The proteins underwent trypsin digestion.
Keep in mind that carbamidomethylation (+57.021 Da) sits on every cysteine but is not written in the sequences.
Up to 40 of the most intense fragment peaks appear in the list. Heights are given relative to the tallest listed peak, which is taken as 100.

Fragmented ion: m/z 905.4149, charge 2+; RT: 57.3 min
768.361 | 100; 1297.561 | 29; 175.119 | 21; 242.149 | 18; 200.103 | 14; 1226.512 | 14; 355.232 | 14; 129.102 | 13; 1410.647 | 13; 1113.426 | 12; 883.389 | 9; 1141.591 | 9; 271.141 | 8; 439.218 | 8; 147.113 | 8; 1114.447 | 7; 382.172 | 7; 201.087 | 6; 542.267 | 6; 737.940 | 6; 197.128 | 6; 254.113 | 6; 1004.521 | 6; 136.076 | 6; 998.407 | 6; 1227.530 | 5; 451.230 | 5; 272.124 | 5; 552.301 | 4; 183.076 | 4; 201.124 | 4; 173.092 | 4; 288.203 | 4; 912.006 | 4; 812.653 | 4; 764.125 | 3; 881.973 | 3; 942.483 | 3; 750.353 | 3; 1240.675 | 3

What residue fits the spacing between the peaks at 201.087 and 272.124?
The match is alanine (A): gap 71.037, residue mass 71.037.

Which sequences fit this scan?
EAAQLALDDDPETHER (99%)

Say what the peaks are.
mz,ion
173.092,a2
175.119,y1
183.076,b2-H2O
200.103,internal-AQ
201.087,b2
242.149,internal-QL
254.113,b3-H2O
271.141,internal-AAQ
272.124,b3
382.172,b4-H2O
542.267,y4
750.353,y6-H2O
768.361,y6
883.389,y7
998.407,y8
1297.561,y11
1410.647,y12

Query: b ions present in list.
b2 and b3.

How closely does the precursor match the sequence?
The theoretical m/z is 905.4161, which gives an error of -1.3 ppm.